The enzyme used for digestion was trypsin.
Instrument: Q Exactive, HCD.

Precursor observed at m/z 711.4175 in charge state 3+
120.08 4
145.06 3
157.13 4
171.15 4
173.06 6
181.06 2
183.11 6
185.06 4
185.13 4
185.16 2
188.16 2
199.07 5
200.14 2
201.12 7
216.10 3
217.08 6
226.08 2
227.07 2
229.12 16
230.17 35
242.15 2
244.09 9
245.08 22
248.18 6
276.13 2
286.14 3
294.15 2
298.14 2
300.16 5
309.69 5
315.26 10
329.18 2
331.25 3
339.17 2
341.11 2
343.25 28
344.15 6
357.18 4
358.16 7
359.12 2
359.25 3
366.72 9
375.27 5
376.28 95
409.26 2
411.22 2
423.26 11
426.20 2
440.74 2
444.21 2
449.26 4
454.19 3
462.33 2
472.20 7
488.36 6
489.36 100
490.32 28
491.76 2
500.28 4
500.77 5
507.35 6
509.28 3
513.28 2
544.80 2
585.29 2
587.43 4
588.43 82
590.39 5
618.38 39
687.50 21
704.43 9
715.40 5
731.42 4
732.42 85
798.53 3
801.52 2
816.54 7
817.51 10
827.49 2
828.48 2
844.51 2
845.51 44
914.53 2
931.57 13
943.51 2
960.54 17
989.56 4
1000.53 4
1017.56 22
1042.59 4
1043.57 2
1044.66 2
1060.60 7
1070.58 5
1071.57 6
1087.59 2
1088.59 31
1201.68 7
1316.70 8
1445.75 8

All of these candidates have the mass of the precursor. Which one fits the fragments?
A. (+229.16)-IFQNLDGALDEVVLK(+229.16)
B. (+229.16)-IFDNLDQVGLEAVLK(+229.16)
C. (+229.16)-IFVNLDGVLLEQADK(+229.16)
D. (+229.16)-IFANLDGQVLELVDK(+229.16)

Candidate A. In terms of matched b and y ions, the counts are 17 for A, 5 for B, 6 for C and 6 for D.

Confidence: 99%
Matched peaks: 120.08: Imm-F, 145.06: internal DG-CO, 157.13: internal AL-CO, 173.06: internal DG, 185.13: internal AL, 201.12: internal LD-CO, 217.08: internal DE-CO, 227.07: internal DE-H2O, 229.12: internal LD, 230.17: tag ion, 242.15: internal GAL, 244.09: internal DGA, 245.08: internal DE, 276.13: internal FQ, 286.14: internal LDG, 300.16: internal ALD, 315.26: a1, 343.25: b1, 344.15: internal DEV, 357.18: internal LDGA, 358.16: internal LDE, 359.25: y1-NH3, 376.28: y1, 462.33: a2, 489.36: y2, 490.32: b2, 588.43: y3, 590.39: a3, 618.38: b3, 687.50: y4, 704.43: a4, 715.40: b4-NH3, 732.42: b4, 798.53: y5-H2O, 816.54: y5, 817.51: a5, 828.48: b5-NH3, 845.51: b5, 931.57: y6, 943.51: b6-NH3, 960.54: b6, 989.56: a7, 1000.53: b7-NH3, 1017.56: b7, 1060.60: a8, 1070.58: b8-H2O, 1071.57: b8-NH3, 1088.59: b8, 1201.68: b9, 1316.70: b10, 1445.75: b11